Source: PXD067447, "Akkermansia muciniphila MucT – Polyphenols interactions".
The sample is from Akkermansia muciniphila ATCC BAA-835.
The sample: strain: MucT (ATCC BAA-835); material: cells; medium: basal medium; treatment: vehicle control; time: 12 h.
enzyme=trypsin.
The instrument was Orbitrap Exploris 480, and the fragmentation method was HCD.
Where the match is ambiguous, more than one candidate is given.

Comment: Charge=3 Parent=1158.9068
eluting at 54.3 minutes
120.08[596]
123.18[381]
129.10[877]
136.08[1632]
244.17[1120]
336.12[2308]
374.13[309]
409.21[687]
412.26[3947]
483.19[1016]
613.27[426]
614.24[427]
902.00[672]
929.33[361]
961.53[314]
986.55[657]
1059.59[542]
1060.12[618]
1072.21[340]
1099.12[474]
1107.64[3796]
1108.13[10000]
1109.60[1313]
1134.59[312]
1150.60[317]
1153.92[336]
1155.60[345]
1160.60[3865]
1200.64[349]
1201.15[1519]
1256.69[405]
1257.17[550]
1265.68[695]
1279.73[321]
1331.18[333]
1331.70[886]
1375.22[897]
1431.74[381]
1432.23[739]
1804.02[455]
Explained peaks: y_2 +PK (244.17) | y_4 +PA (412.26) | y_22^2 (1200.64) | b_3 +DGY (336.12) | b_4 +F (483.19) | y_1-18 (129.10) | PPVD internal (409.21) | PPVDCT internal (613.27) | immonium F (120.08) | immonium Y (136.08)
Rank 1: DGYFMNSMEGEPPVDCTPLLFKIVEHIPAPK, probability 60%; alternatively something else, probability 40%
Precursor neutral mass: 3473.699 Da